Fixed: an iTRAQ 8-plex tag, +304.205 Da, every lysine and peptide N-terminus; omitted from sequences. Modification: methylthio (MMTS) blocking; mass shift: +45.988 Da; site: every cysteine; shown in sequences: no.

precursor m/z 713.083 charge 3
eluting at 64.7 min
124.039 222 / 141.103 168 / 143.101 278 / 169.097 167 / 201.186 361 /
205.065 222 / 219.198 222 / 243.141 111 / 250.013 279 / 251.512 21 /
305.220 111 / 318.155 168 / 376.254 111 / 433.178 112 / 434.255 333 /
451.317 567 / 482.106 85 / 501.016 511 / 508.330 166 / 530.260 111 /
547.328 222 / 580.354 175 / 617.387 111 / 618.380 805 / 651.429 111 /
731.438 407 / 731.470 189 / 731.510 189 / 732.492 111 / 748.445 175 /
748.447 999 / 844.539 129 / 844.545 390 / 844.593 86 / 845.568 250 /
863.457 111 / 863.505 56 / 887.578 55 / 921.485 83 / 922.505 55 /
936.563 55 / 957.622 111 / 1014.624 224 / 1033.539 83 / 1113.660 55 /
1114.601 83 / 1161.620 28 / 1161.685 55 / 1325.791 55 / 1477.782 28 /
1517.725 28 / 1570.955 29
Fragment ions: 451.317 y1 +K, 580.354 y2 +E, 748.447 y4 +PA, 434.255 b1 +E, 618.380 b3 +LA, 731.470 b4 +I, 844.545 b5 +L, 957.622 b6 +L, 1161.685 b8 +GM[+15.9949], 731.438 y4-NH3, 1325.791 b10-CH4SO, 141.103 internal-PA-CO, 169.097 internal-PA, 205.065 internal-GM[+15.9949], 433.178 internal-GM[+15.9949]LD
Candidate peptides:
#1 ELAILLGM[+15.9949]LDPAEK (secure)
Elemental formula: C82[13C]14H165N21[15N]2O28S | Backbone bonds with an ion: 9 of 13 | From protein: Peroxiredoxin-6 (PRDX6, P30041)

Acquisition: The sample derives from Homo sapiens. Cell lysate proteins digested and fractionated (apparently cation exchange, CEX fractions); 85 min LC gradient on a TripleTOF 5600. Conditions of this sample: strain: Calu-3; material: cells. The proteins were cleaved with trypsin. The instrument used was TripleTOF 5600.